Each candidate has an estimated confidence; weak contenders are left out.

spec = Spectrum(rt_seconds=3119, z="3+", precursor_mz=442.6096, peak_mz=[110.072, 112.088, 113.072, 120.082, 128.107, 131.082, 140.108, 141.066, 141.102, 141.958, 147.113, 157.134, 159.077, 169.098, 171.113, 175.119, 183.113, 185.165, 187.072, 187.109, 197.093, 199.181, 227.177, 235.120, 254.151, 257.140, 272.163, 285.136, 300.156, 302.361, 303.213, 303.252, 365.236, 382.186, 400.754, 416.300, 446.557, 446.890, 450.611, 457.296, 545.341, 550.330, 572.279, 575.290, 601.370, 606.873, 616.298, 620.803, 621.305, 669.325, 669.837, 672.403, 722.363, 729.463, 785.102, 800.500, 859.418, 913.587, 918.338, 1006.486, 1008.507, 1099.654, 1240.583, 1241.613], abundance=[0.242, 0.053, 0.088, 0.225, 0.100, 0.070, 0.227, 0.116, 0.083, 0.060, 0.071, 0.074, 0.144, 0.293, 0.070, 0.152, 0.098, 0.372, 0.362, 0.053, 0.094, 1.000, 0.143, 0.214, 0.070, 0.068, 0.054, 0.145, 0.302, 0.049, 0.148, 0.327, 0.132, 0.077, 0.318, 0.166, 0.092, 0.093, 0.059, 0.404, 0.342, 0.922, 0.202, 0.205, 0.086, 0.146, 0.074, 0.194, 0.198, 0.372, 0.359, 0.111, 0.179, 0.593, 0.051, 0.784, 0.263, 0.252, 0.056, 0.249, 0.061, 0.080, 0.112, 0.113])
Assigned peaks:
147.11: y(1) +K
303.21: y(2) +R
416.30: y(3) +I
545.34: y(4) +E
729.46: y(5) +K(prop)
365.24: y(5)++
800.50: y(6) +A
400.75: y(6)++
913.59: y(7) +L
457.30: y(7)++
1099.65: y(9) +GE
550.33: y(9)++
606.87: y(10)++ +I
227.18: b(2) +LI
199.18: a(2)
159.08: int(GE-CO)
171.11: int(IG)
187.07: int(GE)
300.16: int(IGE)
112.09: Imm-R-NH3
Call: LIGELAK(prop)EIRK [highly likely, 90%]
Elemental formula: C60H108N16O17; Monoisotopic mass: 1324.8078 Da; Error: -0.7 ppm; Cleavages seen: 9 of 10; Source protein: Protein S100-A13 (S100A13, Q99584); Protein's organism: Homo sapiens; Precursor neutral mass: 1324.807 Da

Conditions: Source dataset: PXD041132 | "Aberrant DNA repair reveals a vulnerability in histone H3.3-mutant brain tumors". Sample origin: Homo sapiens. Sample details: strain: U2OS; material: cells (histone gel bands from total extract). Protease used: trypsin. Recorded with HCD fragmentation (instrument: Q Exactive HF).